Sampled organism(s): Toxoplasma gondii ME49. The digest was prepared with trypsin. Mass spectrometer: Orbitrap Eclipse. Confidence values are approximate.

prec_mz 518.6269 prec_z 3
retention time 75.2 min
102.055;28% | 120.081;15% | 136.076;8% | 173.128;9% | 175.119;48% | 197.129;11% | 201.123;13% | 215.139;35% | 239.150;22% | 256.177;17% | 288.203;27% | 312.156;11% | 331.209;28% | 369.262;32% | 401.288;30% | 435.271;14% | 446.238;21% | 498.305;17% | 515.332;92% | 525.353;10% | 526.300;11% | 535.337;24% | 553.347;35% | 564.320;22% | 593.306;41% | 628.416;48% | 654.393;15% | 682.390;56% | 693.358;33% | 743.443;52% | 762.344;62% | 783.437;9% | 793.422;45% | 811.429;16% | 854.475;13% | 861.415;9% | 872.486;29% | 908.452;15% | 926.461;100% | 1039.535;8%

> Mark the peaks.
102.06 [immonium E] | 120.08 [b2-NH3++] | 175.12 [y1+] | 239.15 [b2-NH3+] | 256.18 [b2+] | 288.20 [y2+] | 369.26 [b3+] | 401.29 [y3+] | 498.31 [y4-NH3+] | 515.33 [y4+] | 525.35 [a5+] | 535.34 [b5-H2O+] | 553.35 [b5+] | 593.31 [y10++] | 628.42 [y5+] | 654.39 [a6+] | 682.39 [b6+] | 743.44 [y6+] | 783.44 [a7+] | 793.42 [b7-H2O+] | 811.43 [b7+] | 854.48 [y7-H2O+] | 872.49 [y7+] | 908.45 [b8-H2O+] | 926.46 [b8+] | 1039.54 [b9+]

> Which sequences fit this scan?
VRLPSEEDLNLLR
How sure: 99%
Lower-ranked matches: none in contention

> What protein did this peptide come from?
Rhoptry kinase family protein ROP26 (Incomplete catalytic triad) (ROP26, A0A125YSW0), residues 55 to 67.

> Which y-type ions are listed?
y1, y2, y3, y4, y5, y6, y7 and y10.

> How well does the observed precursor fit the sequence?
The m/z should be 518.6264 in theory, so the error is +1.0 ppm.

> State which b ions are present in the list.
b2, b3, b5, b6, b7, b8 and b9.